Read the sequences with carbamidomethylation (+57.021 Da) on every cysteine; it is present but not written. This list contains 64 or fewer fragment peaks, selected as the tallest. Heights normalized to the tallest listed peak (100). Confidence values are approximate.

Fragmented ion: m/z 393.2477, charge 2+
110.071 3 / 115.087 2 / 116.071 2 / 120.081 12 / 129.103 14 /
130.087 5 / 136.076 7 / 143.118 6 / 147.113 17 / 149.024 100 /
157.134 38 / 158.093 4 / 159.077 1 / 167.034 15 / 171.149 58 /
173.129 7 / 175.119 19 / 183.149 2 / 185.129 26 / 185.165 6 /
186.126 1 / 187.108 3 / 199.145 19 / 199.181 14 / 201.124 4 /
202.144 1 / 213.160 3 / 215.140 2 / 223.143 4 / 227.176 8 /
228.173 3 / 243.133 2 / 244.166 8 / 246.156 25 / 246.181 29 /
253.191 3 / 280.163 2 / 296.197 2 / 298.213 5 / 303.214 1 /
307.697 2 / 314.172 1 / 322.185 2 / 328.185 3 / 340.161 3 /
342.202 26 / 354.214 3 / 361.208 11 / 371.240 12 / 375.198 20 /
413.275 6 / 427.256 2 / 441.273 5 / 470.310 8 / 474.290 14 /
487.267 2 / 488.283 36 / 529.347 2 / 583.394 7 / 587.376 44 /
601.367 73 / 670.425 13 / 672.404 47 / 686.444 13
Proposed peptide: LALLEAR
Confidence: almost certain
Alternatives: none found
Modifications: none | Elemental formula: C35H64N10O10 | Theoretical neutral mass: 784.4807 Da | Matched intensity: 35% | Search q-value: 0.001 | Source protein: 60S ribosomal subunit protein L31, putative (Tb09.211.3270, Q38DH8) | Neutral mass: 784.481 Da
Explained peaks: y1 +R = 175.119; y2 +A = 246.156; y3 +E = 375.198; y4 +L = 488.283; y5 +L = 601.367; y6 +A = 672.404; b2 +LA = 185.129; b3 +L = 298.213; y1-NH3 = 158.093; a2 = 157.134; internal-LEA = 314.172; internal-ALLE = 427.256

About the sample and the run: Species sampled: Trypanosoma brucei. Conditions of this sample: material: cells; time: bloodstream form. The proteins underwent trypsin digestion. The mass spectrometer used for acquisition was Q Exactive. Note that fragments of known charge are reported as if singly charged.